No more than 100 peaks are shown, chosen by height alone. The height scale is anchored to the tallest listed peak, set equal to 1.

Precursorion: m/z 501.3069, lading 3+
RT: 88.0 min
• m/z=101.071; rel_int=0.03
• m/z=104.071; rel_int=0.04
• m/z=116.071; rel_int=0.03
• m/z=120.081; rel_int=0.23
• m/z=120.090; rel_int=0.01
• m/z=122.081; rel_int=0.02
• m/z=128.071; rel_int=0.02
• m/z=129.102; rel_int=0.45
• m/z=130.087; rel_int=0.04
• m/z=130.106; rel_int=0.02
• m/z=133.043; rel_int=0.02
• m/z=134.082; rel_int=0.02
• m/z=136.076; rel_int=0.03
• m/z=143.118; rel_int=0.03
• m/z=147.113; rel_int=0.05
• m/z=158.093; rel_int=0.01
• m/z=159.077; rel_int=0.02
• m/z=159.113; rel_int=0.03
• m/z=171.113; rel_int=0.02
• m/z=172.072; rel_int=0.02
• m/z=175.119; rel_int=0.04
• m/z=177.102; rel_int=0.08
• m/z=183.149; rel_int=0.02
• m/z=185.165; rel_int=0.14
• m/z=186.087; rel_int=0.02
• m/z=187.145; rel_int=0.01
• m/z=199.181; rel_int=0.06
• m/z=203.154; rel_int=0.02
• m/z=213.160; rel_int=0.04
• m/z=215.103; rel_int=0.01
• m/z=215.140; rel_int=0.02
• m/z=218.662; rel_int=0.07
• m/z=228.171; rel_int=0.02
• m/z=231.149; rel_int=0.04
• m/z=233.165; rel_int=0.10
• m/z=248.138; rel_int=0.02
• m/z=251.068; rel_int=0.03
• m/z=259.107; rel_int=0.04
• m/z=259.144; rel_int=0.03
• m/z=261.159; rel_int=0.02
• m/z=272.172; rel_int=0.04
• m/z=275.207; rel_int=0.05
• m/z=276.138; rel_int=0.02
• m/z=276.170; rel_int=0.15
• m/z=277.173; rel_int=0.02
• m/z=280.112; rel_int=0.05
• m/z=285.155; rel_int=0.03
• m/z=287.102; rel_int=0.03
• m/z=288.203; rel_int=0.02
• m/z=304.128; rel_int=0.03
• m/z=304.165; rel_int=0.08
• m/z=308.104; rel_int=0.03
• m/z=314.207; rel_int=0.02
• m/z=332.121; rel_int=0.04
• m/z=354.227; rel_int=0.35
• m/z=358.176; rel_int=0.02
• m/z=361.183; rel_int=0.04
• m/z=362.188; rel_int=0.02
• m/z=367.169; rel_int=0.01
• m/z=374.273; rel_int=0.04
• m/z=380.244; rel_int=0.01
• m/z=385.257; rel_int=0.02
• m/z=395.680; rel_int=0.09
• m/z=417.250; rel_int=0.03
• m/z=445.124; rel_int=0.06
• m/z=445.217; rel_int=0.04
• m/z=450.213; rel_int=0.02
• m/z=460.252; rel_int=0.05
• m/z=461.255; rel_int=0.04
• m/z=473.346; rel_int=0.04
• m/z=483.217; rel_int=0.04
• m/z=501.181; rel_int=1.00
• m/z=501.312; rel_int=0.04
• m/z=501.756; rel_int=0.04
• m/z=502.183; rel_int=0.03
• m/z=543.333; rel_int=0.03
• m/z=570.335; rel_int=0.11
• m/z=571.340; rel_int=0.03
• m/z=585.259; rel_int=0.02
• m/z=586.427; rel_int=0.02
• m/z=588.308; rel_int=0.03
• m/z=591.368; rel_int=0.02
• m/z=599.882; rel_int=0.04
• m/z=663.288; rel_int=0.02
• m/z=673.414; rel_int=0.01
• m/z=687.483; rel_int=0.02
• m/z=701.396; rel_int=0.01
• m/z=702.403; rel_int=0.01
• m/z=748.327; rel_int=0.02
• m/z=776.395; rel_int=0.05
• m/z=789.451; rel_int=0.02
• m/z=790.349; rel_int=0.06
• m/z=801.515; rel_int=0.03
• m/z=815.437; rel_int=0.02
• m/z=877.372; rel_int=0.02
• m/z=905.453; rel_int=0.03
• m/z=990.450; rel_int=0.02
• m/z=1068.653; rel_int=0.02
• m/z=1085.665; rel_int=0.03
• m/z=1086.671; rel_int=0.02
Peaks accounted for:
147.113: y1 +K
275.207: y2 +K
374.273: y3 +V
473.346: y4 +V
586.427: y5 +L
687.483: y6 +T
801.515: y7 +N
1085.665: y10 +GNL
543.333: y10^2
599.882: y11^2 +I
673.414: y12^2 +F
304.165: b2 +(cam)-VF
417.250: b3 +I
588.308: b5 +GN
701.396: b6 +L
815.437: b7 +N
130.087: y1-NH3
1068.653: y10-NH3
591.368: y11-NH3^2
129.102: a1
276.170: a2
285.155: int IGN
314.207: int TLV
120.081: imm F
130.106: a1 iso1
277.173: a2 iso1
702.403: b6 iso1
1086.671: y10 iso1
Putative peptide: (cam)-VFIGNLNTLVVKK
Confidence: strong
Other contenders: n/a
Chemical formula: C70H120N18O18 | Intensity explained: 29% | Cleavages seen: 11 of 12 | Observed mass: 1500.899 Da

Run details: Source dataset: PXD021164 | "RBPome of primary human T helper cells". Source species: Homo sapiens. The protease used was trypsin. These are HCD spectra acquired on Q Exactive HF.